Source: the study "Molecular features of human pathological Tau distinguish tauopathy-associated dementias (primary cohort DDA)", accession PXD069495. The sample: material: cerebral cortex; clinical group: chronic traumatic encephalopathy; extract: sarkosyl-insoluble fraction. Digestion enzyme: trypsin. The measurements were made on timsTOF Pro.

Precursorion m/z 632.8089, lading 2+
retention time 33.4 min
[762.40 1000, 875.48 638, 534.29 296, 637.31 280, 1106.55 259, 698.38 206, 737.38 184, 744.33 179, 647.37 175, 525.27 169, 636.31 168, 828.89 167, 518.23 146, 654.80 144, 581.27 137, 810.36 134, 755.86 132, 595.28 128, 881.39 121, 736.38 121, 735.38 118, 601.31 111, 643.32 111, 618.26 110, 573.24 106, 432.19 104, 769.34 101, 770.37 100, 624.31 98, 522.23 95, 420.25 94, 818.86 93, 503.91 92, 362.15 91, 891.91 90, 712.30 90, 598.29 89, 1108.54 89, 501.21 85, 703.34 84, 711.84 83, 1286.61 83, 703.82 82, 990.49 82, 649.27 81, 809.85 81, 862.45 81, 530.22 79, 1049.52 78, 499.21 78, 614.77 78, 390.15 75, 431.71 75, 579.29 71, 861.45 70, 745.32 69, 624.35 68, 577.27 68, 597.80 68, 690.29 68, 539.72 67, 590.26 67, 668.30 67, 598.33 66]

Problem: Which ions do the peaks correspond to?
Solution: 420.25 y4 | 534.29 y5 | 647.37 y6 | 762.40 y7 | 875.48 y8 | 1049.52 y9 | 525.27 y9^2 | 1106.55 y10 | 390.15 b4 | 618.26 b6 | 362.15 a4 | 590.26 a6 | 432.19 int. SGC[Propionamide]L

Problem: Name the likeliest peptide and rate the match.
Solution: ASGC[Propionamide]LDINSSVK - good

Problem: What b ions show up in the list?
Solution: b4 and b6.

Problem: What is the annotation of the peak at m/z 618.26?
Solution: At m/z 618.26 the ion is b6, which denotes the first 6 residues (ASGCLD), charge 1+.